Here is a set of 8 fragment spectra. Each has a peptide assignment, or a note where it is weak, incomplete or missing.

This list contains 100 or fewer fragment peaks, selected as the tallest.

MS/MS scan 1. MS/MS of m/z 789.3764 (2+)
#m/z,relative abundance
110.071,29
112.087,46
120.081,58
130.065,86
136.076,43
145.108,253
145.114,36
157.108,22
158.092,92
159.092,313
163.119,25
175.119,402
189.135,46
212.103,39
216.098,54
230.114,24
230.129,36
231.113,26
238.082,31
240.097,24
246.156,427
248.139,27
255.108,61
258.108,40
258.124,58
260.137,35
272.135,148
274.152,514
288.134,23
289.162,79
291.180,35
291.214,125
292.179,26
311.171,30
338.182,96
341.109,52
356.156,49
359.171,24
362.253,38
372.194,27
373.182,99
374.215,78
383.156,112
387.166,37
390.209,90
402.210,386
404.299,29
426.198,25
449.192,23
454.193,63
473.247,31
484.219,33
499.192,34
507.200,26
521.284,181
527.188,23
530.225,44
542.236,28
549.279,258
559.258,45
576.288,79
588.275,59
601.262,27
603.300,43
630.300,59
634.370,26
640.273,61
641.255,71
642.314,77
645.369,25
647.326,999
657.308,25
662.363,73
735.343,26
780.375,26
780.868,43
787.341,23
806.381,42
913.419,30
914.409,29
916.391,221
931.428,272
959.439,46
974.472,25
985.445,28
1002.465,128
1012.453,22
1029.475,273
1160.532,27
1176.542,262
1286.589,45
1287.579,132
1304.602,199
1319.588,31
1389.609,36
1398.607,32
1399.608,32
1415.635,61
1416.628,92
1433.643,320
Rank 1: [iTRAQ4plex]-EQFLD[Dehydrated]GDAWTNR (0.45); alternatively [iTRAQ4plex]-EQFLDGD[Dehydrated]AWTNR (0.45)
Ions assigned (first sequence): y5 at 647.326, b1 at 274.152, a1 at 246.156, y1 at 175.119, b2 at 402.210, imm(W) at 159.092, y9 at 1029.475, b7 at 931.428, y10 at 1176.542, b3 at 549.279, intact tag at 145.108, y8 at 916.391, y11 at 1304.602, a3 at 521.284, y2-NH3 at 272.135, y11-NH3 at 1287.579, b8 at 1002.465, int. LD[Dehydrated]GD at 383.156, y3-NH3 at 373.182, y1-NH3 at 158.092, y3 at 390.209, y4 at 576.288, y2 at 289.162, a2 at 374.215, b4 at 662.363, y5-NH3 at 630.300, int. AW at 258.124, imm(F) at 120.081, int. TN at 216.098, int. D[Dehydrated]GDA at 341.109, imm(R-NH3) at 112.087, y11-H2O at 1286.589, y4-NH3 at 559.258, p-NH3(2+) at 780.868, int. AW-CO at 230.129, int. WT-CO at 260.137, b7-H2O at 913.419, b7-NH3 at 914.409, b8-NH3 at 985.445, a4 at 634.370, p-H2O(2+) at 780.375, a8 at 974.472, int. AWT at 359.171, int. WT at 288.134, y9-NH3 at 1012.453, y1-H2O at 157.108

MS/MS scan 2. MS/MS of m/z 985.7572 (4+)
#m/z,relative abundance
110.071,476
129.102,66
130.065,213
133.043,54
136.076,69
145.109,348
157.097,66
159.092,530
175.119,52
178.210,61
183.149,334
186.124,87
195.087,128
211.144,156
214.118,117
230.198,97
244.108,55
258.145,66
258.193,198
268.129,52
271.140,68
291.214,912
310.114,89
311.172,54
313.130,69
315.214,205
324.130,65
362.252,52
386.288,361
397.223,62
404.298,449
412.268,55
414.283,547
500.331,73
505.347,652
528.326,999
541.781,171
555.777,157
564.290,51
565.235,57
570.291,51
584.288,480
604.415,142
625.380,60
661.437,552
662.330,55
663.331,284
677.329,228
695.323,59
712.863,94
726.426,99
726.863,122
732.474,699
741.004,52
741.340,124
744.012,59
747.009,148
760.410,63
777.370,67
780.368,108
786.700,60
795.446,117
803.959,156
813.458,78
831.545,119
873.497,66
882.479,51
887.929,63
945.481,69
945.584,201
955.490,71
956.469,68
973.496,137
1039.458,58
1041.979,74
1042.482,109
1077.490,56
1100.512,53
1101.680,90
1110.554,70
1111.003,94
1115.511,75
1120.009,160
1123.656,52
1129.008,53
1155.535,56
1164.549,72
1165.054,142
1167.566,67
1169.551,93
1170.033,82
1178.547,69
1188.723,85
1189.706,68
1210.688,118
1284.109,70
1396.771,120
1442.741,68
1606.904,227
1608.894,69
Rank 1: [iTRAQ4plex]-LGVNPTSC[Carbamidomethyl]HGWVLGEHGDSSVPIWSGVNVAGVTLK[iTRAQ4plex], carrying a sodium ion in place of a proton (+21.982 Da) at an undetermined site (0.90)
Ions assigned: b4 at 528.326, y1 at 291.214, y6 at 732.474, y3 at 505.347, y5 at 661.437, b3 at 414.283, imm(W) at 159.092, b10(2+) at 584.288, imm(H) at 110.071, y2 at 404.298, a3 at 386.288, intact tag at 145.109, int. PI-CO at 183.149, b11(2+) at 677.329, b2 at 315.214, y8 at 945.584, b1 at 258.193, b20-H2O(2+) at 1120.009, b9(2+) at 555.777, int. PI at 211.144, y4 at 604.415, b8 at 973.496, int. HG at 195.087, b12(2+) at 726.863, y7 at 831.545, int. VN at 214.118, b7-H2O at 795.446, b18(2+) 13C at 1042.482, b6 at 726.426, a1 at 230.198, b21-H2O(2+) at 1169.551, y10 at 1101.680, int. VN-CO at 186.124, b21-NH3(2+) at 1170.033, b7 at 813.458, b18(2+) at 1041.979, a4 at 500.331, b9 at 1110.554, b21(2+) at 1178.547, b8-NH3 at 956.469, int. GVN at 271.140, b10 at 1167.566, int. GV-CO at 129.102, int. GVT at 258.145, int. GV at 157.097, int. GEH at 324.130, int. PIW at 397.223, b5 at 625.380, int. GW at 244.108, imm(C(cam)) at 133.043, int. VNP at 311.172, b20(2+) at 1129.008

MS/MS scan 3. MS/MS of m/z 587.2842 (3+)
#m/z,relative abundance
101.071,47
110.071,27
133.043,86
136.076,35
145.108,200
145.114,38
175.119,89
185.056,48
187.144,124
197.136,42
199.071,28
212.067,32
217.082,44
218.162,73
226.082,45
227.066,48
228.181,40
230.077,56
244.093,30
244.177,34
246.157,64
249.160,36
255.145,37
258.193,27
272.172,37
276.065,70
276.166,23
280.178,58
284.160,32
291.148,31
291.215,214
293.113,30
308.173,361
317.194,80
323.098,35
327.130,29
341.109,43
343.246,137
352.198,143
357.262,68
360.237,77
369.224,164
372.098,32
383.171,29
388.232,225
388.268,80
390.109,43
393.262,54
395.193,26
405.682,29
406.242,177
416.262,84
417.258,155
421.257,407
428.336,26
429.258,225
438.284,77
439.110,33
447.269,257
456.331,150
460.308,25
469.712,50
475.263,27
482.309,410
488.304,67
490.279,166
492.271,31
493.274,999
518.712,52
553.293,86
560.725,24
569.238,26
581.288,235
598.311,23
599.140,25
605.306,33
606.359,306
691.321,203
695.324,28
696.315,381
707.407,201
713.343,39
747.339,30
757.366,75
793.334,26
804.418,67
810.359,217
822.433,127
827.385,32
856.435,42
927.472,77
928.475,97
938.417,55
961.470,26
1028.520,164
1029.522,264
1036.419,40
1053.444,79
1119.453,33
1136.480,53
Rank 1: [iTRAQ4plex]-YIC[Carbamidomethyl]DNQDTISS[Formyl]K[iTRAQ4plex] (0.90)
Ions assigned: y3 at 493.274, b2 at 421.257, b4 at 696.315, b1 at 308.173, y4 at 606.359, b3 at 581.288, y2-H2O at 388.232, b5 at 810.359, y1 at 291.215, y5 at 707.407, intact tag at 145.108, y2 at 406.242, y6 at 822.433, imm(C(cam)) at 133.043, a3 at 553.293, b7 at 1053.444, int. C[Carbamidomethyl]D at 276.065, y6-H2O at 804.418, a1 at 280.178, int. DN at 230.077, b6 at 938.417, a2 at 393.262, b8-H2O at 1136.480, imm(Q) at 101.071, int. DT at 217.082, int. C[Carbamidomethyl]DN at 390.109, b7-NH3 at 1036.419, imm(Y) at 136.076, int. QD at 244.093, int. DT-H2O at 199.071, y3-H2O at 475.263, b5-NH3 at 793.334

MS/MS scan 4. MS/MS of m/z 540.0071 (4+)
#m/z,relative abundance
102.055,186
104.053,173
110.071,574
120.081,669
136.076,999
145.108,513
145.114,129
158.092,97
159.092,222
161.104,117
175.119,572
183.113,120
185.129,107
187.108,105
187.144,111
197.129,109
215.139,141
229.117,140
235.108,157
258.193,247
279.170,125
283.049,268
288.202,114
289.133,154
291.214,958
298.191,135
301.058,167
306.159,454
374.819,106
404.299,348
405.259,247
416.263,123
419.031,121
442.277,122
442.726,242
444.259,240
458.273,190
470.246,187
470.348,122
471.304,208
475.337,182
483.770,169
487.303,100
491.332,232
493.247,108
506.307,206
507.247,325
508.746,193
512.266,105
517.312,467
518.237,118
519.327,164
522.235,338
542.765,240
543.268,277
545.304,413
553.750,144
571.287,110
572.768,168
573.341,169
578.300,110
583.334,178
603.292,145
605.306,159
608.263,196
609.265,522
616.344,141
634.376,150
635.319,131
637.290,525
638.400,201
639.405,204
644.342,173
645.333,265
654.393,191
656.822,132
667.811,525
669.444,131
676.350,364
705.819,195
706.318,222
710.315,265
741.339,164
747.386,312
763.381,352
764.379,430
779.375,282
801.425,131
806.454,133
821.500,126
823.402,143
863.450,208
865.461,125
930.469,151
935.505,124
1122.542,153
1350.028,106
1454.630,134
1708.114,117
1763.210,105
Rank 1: [iTRAQ4plex]-IASEMAHEAVELTSSEMR and a sodium ion in place of a proton (+21.982 Da), position not fixed by the fragments (0.90)
Ions assigned: imm(H) at 110.071, y1 at 175.119, b11(2+) at 667.811, y11(2+) at 637.290, y5 at 609.265, intact tag at 145.108, a4 at 517.312, y2 at 306.159, b4 at 545.304, b5 at 676.350, y4 at 522.235, b6 at 747.386, y6 at 710.315, b1 at 258.193, b7(2+) at 442.726, y12(2+) 13C at 706.318, y12(2+) at 705.819, imm(E) at 102.055, imm(M) at 104.053, y13(2+) at 741.339, y2-NH3 at 289.133, y10 at 1122.542, b10(2+) at 603.292, b9(2+) at 553.750, y7 at 823.402, b3 at 416.263, b8(2+) at 518.237, y1-NH3 at 158.092

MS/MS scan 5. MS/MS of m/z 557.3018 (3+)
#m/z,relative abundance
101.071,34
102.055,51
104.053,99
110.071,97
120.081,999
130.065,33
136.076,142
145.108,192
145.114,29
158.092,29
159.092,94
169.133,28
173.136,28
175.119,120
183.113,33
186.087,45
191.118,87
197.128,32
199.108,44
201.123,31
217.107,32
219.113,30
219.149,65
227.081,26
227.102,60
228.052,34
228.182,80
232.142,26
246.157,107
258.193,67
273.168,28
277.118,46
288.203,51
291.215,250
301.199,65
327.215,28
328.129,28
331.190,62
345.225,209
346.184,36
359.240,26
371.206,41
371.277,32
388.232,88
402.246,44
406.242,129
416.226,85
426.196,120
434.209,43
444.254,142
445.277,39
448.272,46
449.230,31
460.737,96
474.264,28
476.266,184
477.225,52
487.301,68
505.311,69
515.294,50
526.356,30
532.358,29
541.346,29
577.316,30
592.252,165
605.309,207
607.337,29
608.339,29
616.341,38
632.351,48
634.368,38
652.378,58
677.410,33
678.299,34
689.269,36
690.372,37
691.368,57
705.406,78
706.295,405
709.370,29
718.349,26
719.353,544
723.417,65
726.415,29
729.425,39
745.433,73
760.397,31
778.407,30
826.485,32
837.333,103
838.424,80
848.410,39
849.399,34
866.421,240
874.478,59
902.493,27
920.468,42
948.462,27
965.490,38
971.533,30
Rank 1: not identified

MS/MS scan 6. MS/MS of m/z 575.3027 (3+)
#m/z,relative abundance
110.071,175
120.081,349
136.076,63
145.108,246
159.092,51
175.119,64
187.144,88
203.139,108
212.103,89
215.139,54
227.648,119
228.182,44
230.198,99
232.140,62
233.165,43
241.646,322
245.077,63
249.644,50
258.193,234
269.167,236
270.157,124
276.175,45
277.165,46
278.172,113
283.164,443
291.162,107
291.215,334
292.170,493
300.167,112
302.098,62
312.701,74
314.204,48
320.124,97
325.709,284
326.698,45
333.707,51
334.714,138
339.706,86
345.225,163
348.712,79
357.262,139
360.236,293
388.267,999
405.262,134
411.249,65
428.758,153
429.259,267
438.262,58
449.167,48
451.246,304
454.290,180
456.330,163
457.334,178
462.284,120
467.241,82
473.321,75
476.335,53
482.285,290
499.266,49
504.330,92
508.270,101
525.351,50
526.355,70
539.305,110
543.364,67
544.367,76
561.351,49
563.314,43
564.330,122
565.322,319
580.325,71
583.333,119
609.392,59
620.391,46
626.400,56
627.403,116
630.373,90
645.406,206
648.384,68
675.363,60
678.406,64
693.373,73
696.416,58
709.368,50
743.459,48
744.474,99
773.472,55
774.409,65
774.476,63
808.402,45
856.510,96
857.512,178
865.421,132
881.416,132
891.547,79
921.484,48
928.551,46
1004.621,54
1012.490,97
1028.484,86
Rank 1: no peptide assigned

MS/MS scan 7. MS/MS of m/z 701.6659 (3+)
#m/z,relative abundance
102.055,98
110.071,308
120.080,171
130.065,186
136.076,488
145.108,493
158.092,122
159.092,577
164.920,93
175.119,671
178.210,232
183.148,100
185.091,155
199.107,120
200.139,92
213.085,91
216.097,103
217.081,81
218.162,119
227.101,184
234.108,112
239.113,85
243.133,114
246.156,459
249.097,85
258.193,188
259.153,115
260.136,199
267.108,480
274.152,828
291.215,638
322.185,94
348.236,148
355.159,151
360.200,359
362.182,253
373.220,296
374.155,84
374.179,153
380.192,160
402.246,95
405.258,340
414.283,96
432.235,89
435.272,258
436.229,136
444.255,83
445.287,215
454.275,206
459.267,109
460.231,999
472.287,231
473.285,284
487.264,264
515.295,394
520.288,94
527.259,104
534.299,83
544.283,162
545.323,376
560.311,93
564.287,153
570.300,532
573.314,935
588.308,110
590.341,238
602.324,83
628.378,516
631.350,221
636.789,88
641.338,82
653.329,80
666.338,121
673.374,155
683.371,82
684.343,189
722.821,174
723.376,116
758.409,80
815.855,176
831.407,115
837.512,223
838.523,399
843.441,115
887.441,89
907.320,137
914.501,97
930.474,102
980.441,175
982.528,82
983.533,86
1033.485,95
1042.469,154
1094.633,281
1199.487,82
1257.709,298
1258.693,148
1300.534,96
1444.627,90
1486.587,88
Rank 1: [iTRAQ4plex]-TNIWGDMVC[Carbamidomethyl]AGTPEGGK[iTRAQ4plex] with a sodium ion in place of a proton (+21.982 Da) (unlocalised) (0.90)
Ions assigned: y1 at 291.215, imm(W) at 159.092, intact tag at 145.108, b1 at 246.156, b2 at 360.200, y3 at 405.258, b3 at 473.285, a3 at 445.287, y14(2+) at 815.855, y13(2+) at 722.821, y9 at 1042.469, y2 at 348.236, a1 at 218.162, b6 at 831.407, y13 at 1444.627, y11(2+) at 636.789, y5 at 653.329

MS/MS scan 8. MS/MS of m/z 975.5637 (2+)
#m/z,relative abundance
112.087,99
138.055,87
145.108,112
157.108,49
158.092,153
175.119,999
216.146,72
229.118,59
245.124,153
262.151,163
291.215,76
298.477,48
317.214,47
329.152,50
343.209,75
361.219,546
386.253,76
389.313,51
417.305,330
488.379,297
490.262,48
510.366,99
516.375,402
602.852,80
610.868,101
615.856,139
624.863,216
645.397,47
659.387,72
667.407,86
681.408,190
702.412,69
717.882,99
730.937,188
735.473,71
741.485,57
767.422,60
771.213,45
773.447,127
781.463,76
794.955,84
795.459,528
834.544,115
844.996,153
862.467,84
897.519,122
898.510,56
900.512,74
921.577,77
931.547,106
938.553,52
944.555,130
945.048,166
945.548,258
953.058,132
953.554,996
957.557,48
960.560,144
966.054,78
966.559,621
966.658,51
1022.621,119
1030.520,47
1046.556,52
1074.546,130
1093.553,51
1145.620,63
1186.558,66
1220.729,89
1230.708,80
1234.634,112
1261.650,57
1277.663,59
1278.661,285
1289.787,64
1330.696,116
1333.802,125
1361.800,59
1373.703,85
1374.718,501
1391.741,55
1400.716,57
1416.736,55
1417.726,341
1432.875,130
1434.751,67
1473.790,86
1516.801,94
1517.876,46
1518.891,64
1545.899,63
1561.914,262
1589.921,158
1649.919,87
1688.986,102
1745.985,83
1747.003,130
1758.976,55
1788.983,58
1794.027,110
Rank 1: no peptide assigned

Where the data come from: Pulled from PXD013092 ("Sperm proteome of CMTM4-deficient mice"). In terms of species, the sample is from Mus musculus. Recorded for this sample: material: sperm; itraq mix: Cmtm4 knockout and wild type. The protein sample was treated with trypsin for digestion. The experiment used Q Exactive as its mass spectrometer.